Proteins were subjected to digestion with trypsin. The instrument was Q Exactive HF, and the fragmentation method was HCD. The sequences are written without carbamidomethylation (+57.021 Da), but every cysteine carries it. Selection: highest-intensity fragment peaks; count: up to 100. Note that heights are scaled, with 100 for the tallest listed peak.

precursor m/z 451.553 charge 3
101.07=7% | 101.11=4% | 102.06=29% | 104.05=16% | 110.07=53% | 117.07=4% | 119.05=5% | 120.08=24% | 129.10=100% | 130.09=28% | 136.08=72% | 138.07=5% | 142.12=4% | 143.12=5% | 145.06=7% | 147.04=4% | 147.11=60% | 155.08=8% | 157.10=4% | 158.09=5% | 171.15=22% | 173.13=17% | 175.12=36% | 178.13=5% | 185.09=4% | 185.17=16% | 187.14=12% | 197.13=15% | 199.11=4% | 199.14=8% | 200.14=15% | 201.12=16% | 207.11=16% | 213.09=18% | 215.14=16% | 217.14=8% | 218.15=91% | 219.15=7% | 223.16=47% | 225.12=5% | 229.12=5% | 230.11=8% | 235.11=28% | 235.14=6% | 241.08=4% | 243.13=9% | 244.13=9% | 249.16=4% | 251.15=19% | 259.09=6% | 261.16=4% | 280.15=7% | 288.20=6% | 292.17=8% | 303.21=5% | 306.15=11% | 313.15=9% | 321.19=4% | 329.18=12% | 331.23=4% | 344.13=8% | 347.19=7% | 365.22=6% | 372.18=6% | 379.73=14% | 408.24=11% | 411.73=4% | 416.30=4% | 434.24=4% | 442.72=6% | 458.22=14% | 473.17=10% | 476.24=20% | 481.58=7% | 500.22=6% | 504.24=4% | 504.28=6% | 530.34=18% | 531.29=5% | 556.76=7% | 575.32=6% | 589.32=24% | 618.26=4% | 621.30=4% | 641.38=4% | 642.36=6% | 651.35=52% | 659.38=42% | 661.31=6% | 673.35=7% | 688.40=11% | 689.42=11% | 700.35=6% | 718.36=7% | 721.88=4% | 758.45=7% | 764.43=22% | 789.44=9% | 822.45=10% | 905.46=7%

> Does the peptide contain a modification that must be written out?
No.

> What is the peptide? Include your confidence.
YKPDMELEEAK
Probability correct: 0.99

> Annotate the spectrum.
147.11 -> y1 +K | 218.15 -> y2 +A | 347.19 -> y3 +E | 476.24 -> y4 +E | 589.32 -> y5 +L | 718.36 -> y6 +E | 292.17 -> b2 +YK | 504.24 -> b4 +PD | 129.10 -> y1-H2O | 130.09 -> y1-NH3 | 200.14 -> y2-H2O | 201.12 -> y2-NH3 | 329.18 -> y3-H2O | 458.22 -> y4-H2O | 700.35 -> y6-H2O | 618.26 -> b5-NH3 | 344.13 -> internal PDM | 372.18 -> internal ELE | 473.17 -> internal PDME | 101.11 -> imm(K) | 102.06 -> imm(E) | 104.05 -> imm(M) | 136.08 -> imm(Y)

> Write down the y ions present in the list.
y1, y2, y3, y4, y5 and y6.

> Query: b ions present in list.
b2 and b4.

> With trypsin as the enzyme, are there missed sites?
None present.

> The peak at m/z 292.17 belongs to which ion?
m/z 292.17 is labelled b2, which refers to the first 2 residues (YK), charge 1+.